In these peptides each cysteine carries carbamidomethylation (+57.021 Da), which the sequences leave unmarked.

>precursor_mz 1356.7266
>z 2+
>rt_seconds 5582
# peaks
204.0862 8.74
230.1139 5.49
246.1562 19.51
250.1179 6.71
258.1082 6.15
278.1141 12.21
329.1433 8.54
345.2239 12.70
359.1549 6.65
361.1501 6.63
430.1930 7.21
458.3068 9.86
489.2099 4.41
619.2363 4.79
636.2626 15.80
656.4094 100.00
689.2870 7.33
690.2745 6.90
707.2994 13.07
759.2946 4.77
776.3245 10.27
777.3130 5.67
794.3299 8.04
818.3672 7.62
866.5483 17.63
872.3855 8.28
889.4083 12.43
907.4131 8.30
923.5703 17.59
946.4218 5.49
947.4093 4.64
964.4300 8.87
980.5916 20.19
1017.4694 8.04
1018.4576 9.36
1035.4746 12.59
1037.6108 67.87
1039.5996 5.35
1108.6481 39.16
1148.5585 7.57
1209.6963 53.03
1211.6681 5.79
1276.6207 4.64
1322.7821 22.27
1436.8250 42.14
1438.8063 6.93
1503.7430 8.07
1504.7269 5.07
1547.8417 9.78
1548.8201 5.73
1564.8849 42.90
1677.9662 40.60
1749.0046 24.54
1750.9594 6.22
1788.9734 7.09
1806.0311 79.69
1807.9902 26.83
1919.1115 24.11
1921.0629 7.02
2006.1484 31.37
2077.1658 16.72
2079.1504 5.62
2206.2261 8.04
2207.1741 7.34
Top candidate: NYTQEASLGALQNLTAGGGPIPTLVAR, 0.90
PTMs: none
Calculated mass: 2711.4242 Da
Mass error: +5.3 ppm
Matched intensity: 89%
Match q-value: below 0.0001
Protein's organism: Mus musculus
Measured neutral mass: 2711.439 Da
Residues the ladder does not order: N1-Y2, T3-Q4, P20-I21, P22-T23, A26-R27
Fragment matches: 656.41 = y6+, 1806.03 = y19+, 1037.61 = y11+, 1209.70 = y13+, 1564.88 = y16+, 1436.83 = y15+, 1677.97 = y17+, 1108.65 = y12+, 2006.15 = y21+, 1749.00 = y18+, 1919.11 = y20+, 1322.78 = y14+, 980.59 = y10+, 246.16 = y2+, 866.55 = y8+, 923.57 = y9+, 2077.17 = y22+, 636.26 = b5+, 707.30 = b6+, 345.22 = y3+, 1035.47 = b10+, 889.41 = b8-H2O+, 278.11 = b2+, 776.32 = b7-H2O+, 458.31 = y4+, 1547.84 = y16-NH3+, 1018.46 = b10-NH3+, 964.43 = b9+, 329.14 = internal QEA, 907.41 = b8+, 1503.74 = b14+, 794.33 = b7+, 1017.47 = b10-H2O+, 2206.23 = y23+, 1148.56 = b11+, 689.29 = b6-H2O+, 430.19 = internal TQEA, 690.27 = b6-NH3+, 250.12 = a2+, 359.15 = internal TQE, 361.15 = b3-H2O+, 258.11 = internal QE, 777.31 = b7-NH3+, 230.11 = internal TQ, 946.42 = b9-H2O+, 619.24 = b5-NH3+, 1276.62 = b12+, 947.41 = b9-NH3+, 489.21 = b4-H2O+

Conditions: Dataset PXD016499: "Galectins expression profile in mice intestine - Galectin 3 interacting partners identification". Organism: Mus musculus. Sample details: strain: C57BL/6; material: jejunum enterocytes. The proteins underwent trypsin digestion. Frag. method: HCD.